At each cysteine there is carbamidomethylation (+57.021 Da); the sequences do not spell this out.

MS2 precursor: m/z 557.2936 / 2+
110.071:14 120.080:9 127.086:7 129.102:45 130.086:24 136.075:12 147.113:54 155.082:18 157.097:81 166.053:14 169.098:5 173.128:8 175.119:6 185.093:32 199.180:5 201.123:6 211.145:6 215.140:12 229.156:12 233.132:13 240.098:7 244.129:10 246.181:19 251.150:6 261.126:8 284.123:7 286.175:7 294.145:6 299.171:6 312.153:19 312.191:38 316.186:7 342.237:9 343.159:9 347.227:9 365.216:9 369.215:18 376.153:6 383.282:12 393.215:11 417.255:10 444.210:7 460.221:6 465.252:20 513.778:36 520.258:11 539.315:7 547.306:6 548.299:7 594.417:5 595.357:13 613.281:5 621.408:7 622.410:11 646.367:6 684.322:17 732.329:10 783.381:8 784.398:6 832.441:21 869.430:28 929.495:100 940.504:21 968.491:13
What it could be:
1) SPPGEVTEAVK: 99%
Modifications: none; Calculated monoisotopic mass: 1112.5714 Da; Precursor mass error: +1.2 ppm; Cleavages seen: 6 of 10; Protein: aldose reductase (akr1b1.1, Q6IQU1); Taxon: Danio rerio; Residues the ladder does not order: G4-V6, T7-A9
Fragment ions: 127.086 int(PG-CO), 129.102 y1-H2O, 130.086 y1-NH3, 147.113 y1, 155.082 int(PG), 157.097 a2, 173.128 int(VT-CO), 185.093 b2, 201.123 int(VT), 229.156 y2-NH3, 246.181 y2, 284.123 int(PGE), 465.252 y9^2+, 513.778 y10^2+, 547.306 y5, 613.281 int(PGEVTE), 832.441 y8, 929.495 y9

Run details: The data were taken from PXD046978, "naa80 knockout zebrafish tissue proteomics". Biological source: Danio rerio. Sample details: material: gut; genotype: wild type. Protein digestion was performed with trypsin. Fragment spectra were generated by HCD and measured on Orbitrap Exploris 480.